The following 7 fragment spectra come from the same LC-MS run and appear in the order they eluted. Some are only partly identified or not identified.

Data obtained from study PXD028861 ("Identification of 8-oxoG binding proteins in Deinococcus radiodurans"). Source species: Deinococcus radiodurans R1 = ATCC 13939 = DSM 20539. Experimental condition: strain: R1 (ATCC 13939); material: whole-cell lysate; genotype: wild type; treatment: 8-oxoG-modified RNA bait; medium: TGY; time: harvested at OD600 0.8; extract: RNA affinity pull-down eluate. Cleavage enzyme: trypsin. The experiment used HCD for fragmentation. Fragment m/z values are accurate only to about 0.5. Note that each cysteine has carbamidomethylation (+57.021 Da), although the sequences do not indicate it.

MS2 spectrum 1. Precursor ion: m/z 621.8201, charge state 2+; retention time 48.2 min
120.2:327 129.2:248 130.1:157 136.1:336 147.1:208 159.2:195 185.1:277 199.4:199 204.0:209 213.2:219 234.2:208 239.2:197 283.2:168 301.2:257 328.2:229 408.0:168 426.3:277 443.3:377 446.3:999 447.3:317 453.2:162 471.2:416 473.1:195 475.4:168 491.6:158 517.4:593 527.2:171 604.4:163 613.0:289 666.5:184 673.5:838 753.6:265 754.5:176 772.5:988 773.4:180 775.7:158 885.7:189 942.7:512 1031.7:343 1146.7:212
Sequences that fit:
- N[+0.9840]GQGIVGVAPDSK: 0.98
Theoretical neutral mass: 1241.6252 Da; Error: +0.4 ppm; Source protein: Probable subtilase-type serine protease DR_A0283 (DR_A0283, Q9RYM8); Organism: Deinococcus radiodurans
Explained peaks: 129.2 = y1-H2O | 147.1 = y1 | 234.2 = y2 | 283.2 = b3-H2O | 301.2 = b3 | 443.3 = y9 2+ or a5 | 446.3 = y4 | 447.3 = y4 M+1 | 453.2 = b5-H2O | 471.2 = b5 | 517.4 = y5 | 613.0 = parent-H2O 2+ | 673.5 = y7 | 772.5 = y8 | 773.4 = y8 M+1 | 885.7 = y9 | 942.7 = y10

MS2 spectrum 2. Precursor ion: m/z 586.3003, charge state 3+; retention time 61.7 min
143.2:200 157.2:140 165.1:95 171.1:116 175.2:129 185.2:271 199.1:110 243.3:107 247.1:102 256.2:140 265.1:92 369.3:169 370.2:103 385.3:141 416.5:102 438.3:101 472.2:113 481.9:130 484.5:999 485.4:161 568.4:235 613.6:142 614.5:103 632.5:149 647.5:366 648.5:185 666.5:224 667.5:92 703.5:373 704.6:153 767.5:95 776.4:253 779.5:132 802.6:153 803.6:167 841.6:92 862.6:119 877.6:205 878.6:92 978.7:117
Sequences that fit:
- EIHGGN[+0.9840]GITTEYPVIR: 0.85
Theoretical neutral mass: 1755.8792 Da; Error: -0.1 ppm; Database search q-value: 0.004; Source protein: glutaryl-CoA dehydrogenase (ETF) (DR_A0337, Q9RYH6); Organism: Deinococcus radiodurans
Explained peaks: 157.2 = y1-H2O | 175.2 = y1 | 243.3 = b2 | 484.5 = y4 | 485.4 = y4 M+1 | 632.5 = y11 2+ | 647.5 = y5 | 648.5 = y5 M+1 | 666.5 = b7 | 667.5 = b7 M+1 | 776.4 = y6 | 779.5 = b8 | 877.6 = y7 | 878.6 = y7 M+1 | 978.7 = y8

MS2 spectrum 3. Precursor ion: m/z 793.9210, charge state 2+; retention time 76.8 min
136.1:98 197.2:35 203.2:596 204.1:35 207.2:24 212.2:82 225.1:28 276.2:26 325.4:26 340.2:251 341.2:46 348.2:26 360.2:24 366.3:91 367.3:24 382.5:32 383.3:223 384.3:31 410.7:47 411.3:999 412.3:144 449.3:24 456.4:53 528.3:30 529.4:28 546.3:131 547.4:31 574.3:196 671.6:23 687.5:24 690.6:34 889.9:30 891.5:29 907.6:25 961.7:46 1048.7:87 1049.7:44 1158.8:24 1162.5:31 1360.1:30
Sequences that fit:
- GGVPNLSAAEAYPLAR isolated at M+1: 0.60
Explained peaks: 136.1 = imm. Y | 197.2 = b3-NH3 | 456.4 = y4 | 690.6 = y6 | 961.7 = y9 | 1048.7 = y10 | 1049.7 = y10 M+1

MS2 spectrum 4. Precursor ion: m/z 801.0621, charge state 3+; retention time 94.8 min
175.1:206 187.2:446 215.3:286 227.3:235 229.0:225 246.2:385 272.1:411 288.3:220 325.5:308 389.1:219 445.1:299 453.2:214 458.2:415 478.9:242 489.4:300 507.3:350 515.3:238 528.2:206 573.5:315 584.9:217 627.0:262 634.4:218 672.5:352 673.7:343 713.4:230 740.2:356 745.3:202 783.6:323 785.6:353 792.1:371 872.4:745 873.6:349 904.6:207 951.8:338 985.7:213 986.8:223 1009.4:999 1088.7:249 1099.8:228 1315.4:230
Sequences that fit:
- YTQLQSSYTVMNLSIVN[+0.9840]GEPR: 0.99
Theoretical neutral mass: 2400.1631 Da; Error: +0.6 ppm; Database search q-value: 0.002; Source protein: DNA gyrase subunit A (gyrA, Q9RT53); Organism: Deinococcus radiodurans
Explained peaks: 175.1 = y1 | 272.1 = y2 | 458.2 = y4 | 573.5 = y5 | 634.4 = b5 | 672.5 = y6 | 785.6 = y7 | 872.4 = y8 | 873.6 = y8 M+1 | 985.7 = y9 | 1099.8 = y10

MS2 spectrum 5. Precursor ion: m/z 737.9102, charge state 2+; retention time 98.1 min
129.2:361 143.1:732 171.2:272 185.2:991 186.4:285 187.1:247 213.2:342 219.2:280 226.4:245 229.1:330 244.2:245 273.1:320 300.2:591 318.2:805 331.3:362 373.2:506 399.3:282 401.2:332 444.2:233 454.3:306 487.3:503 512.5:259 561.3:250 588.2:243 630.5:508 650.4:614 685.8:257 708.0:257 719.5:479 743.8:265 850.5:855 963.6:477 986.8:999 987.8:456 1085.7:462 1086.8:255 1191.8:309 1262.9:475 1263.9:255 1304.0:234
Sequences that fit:
- GIFAVNELADLSPK isolated at M+1: 0.90
Theoretical neutral mass: 1472.7875 Da; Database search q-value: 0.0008; Source protein: Magnesium protoporphyrin chelatase, putative (DR_2594, Q9RRA0); Organism: Deinococcus radiodurans
Explained peaks: 129.2 = y1-H2O | 143.1 = a2 | 171.2 = b2 | 226.4 = y2-H2O | 244.2 = y2 | 300.2 = b3-H2O | 318.2 = b3 | 331.3 = y3 | 444.2 = y4 | 630.5 = y6 | 743.8 = y7 | 986.8 = y9 | 987.8 = y9 M+1 | 1085.7 = y10 | 1086.8 = y10 M+1 | 1304.0 = y12

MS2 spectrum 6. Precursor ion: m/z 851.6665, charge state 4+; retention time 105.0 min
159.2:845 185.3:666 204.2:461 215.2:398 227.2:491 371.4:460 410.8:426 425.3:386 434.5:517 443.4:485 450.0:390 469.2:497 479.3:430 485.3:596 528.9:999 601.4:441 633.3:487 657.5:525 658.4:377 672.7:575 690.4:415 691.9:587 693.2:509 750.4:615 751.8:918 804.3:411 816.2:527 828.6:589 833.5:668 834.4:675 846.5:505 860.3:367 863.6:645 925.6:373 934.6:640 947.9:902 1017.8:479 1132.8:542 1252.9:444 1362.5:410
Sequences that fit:
- LREGDEVVSM[+15.9949]ALVPGNDEEGELLAISECGLGK isolated at M+1: 0.85
Theoretical neutral mass: 3401.6331 Da; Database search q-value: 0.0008; Source protein: DNA gyrase subunit A (gyrA, Q9RT53); Organism: Deinococcus radiodurans
Explained peaks: 204.2 = y2 | 371.4 = a3 | 450.0 = b8 2+ | 750.4 = y7 | 860.3 = y16 2+ | 863.6 = y8 | 934.6 = y9 | 1132.8 = b10

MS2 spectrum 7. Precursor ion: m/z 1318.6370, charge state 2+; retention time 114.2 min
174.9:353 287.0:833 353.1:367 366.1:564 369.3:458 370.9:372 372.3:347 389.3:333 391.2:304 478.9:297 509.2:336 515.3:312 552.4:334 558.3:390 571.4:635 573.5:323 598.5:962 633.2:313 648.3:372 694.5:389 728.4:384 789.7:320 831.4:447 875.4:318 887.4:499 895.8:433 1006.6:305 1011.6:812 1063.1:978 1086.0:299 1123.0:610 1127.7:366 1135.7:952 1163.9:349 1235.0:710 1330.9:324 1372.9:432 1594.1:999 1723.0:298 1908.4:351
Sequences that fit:
- GAGGELLESVEPFDVFTGEQVGAGNR isolated at M+1: 0.90
Theoretical neutral mass: 2634.2562 Da; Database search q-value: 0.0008; Source protein: Phenylalanine--tRNA ligase beta subunit (pheT, Q9RRX5); Organism: Deinococcus radiodurans
Explained peaks: 174.9 = y1 | 372.3 = b5 | 573.5 = y6 | 598.5 = b7 | 887.4 = y9 | 1135.7 = y11 | 1235.0 = y12 | 1594.1 = y15 | 1723.0 = y16